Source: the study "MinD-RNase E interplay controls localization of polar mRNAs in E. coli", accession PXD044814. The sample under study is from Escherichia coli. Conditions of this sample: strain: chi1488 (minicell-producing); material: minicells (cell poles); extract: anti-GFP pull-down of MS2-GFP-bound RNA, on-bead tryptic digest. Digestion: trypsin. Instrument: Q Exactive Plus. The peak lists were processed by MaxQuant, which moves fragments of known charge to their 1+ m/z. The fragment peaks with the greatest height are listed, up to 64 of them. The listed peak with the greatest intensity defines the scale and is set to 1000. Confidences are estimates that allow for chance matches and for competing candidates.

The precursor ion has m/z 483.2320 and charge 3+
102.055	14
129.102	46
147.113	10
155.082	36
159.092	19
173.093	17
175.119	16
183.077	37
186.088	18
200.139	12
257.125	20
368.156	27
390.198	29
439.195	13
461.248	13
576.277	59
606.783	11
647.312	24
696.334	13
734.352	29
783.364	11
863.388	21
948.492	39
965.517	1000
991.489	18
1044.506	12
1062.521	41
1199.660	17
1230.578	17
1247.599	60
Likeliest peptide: EAGQAKESAWNEK (very high)
Modified residues: none
Molecular formula: C61H94N18O23
Theoretical neutral mass: 1446.6739 Da
Precursor error: +0.2 ppm
Matched intensity: 32%
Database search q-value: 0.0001
Observed mass: 1446.674 Da
Residues the ladder does not order: E1-A2, G3-Q4, N11-E12
Fragment ions:
102.055: a1
129.102: y1-H2O
147.113: y1
159.092: immonium W
173.093: a2
183.077: b2-H2O
257.125: AGQ internal
368.156: b4-H2O
390.198: y3
439.195: b5-H2O
576.277: y4
647.312: y5
696.334: b7-H2O
734.352: y6
783.364: b8-H2O
863.388: y7
991.489: y8
1044.506: y9-H2O
1062.521: y9
1230.578: y11-NH3
1247.599: y11